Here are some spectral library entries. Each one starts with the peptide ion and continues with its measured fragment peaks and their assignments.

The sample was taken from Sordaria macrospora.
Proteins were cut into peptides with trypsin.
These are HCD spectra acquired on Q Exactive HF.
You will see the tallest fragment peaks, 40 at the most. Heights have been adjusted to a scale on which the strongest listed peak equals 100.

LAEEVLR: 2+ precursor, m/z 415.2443
BEGIN PEAKS
60.06 -- 2
70.07 -- 7
72.08 -- 6 immonium V
81.33 -- 2
84.05 -- 2 immonium E-H2O
86.09 -- 2
86.09 -- 1
86.10 -- 100 immonium L/I
91.06 -- 2
102.06 -- 4 immonium E
112.09 -- 2 immonium R-NH3
115.09 -- 2
120.08 -- 4
129.10 -- 1
155.08 -- 2
157.11 -- 1 y1-H2O
157.13 -- 32 a2
157.15 -- 2
158.09 -- 5 y1-NH3
163.06 -- 1
173.09 -- 2 int(AE-CO)
175.12 -- 27 y1
185.13 -- 18 b2
201.09 -- 5 int(AE)
223.06 -- 2
223.08 -- 1
259.09 -- 4 int(EE)
271.18 -- 7 y2-NH3
288.20 -- 9 y2
297.88 -- 1
330.13 -- 2 int(AEE)
344.98 -- 4
358.16 -- 1 int(EEV)
387.27 -- 8 y3
516.31 -- 12 y4
541.35 -- 1
626.43 -- 1
627.34 -- 2
645.36 -- 24 y5
716.40 -- 16 y6
END PEAKS
Reliability: near certain

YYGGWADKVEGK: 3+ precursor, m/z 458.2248
BEGIN PEAKS
119.05 -- 8
120.08 -- 2
129.10 -- 13 y1-H2O
130.07 -- 2
130.09 -- 5 y1-NH3
132.08 -- 4
136.08 -- 100 immonium Y
136.09 -- 2
147.04 -- 4
147.11 -- 7 y1
148.08 -- 1
159.08 -- 2
159.09 -- 30 immonium W
175.12 -- 2
186.12 -- 2 y2-H2O
187.09 -- 4
204.13 -- 11 y2
216.11 -- 2 int(GW-CO)
221.09 -- 2 int(YG)
223.12 -- 2
244.11 -- 2 int(GW)
299.14 -- 14 a2
301.13 -- 4 int(GGW)
305.10 -- 1
315.17 -- 6 y3-H2O
322.19 -- 7
333.18 -- 5 y3
414.24 -- 2 y4-H2O
432.25 -- 2 y4
441.24 -- 1
543.27 -- 2
552.25 -- 1
560.34 -- 4 y5
666.32 -- 2
675.36 -- 5 y6
728.39 -- 1 y7-H2O
746.41 -- 11 y7
777.38 -- 1
953.43 -- 1
1046.52 -- 2 y10
END PEAKS
Reliability: near certain